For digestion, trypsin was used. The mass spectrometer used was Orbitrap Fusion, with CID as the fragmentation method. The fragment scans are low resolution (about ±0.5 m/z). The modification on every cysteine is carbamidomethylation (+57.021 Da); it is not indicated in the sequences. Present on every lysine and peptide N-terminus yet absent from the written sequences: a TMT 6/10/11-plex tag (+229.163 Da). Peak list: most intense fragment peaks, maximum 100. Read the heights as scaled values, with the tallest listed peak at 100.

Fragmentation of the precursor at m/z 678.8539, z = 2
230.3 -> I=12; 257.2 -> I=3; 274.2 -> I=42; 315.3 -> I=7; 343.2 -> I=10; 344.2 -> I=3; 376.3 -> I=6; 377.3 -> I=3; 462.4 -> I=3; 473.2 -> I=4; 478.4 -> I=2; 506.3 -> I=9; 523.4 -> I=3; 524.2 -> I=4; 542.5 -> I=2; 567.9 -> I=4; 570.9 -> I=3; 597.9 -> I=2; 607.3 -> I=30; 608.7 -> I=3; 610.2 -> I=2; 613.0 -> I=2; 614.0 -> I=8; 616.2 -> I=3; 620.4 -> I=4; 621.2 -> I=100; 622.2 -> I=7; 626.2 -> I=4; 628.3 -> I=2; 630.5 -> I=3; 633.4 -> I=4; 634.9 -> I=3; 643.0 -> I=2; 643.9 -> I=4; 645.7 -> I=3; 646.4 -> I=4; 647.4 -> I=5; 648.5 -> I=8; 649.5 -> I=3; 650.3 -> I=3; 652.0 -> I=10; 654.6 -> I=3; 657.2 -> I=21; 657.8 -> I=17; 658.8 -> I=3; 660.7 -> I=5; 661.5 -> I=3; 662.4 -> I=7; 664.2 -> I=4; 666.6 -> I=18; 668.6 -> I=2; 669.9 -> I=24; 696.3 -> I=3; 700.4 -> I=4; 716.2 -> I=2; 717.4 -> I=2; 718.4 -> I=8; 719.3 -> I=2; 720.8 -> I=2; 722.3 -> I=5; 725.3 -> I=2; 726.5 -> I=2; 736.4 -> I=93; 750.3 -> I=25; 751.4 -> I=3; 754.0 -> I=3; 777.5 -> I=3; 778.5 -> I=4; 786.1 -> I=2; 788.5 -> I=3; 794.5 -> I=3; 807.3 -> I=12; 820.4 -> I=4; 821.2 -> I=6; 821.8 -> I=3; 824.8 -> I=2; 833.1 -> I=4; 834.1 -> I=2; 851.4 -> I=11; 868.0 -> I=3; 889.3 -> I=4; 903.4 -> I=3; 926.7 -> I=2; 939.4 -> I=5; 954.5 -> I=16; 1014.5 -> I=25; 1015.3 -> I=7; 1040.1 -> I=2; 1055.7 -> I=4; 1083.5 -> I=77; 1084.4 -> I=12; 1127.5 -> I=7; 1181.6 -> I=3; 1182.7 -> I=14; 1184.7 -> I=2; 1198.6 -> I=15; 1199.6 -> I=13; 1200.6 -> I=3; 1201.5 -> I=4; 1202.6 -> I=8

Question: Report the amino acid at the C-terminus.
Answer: Residue: arginine (R).

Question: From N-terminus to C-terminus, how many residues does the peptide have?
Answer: The peptide has 9 residues.

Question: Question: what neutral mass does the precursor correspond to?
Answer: Taking the proton mass 1.00728 off the m/z and then multiplying by 2 gives 1355.693 Da.

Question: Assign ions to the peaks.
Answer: y2 at 274.2 | y5 at 607.3 | y6 at 736.4 | y7 at 851.4 | y8 at 1014.5 | b1 at 343.2 | b2 at 506.3 | b3 at 621.2 | b4 at 750.3 | b5 at 807.3 | b6 at 954.5 | b7 at 1083.5 | y6-H2O at 718.4 | a1 at 315.3 | a2 at 478.4 | precursor-H2O²⁺ at 669.9 | b3+i at 622.2 | b4+i at 751.4 | y8+i at 1015.3 | b7+i at 1084.4

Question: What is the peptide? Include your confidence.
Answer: IYDEGFEVR
Confidence in the match: 0.99
Lower-ranked matches: none in contention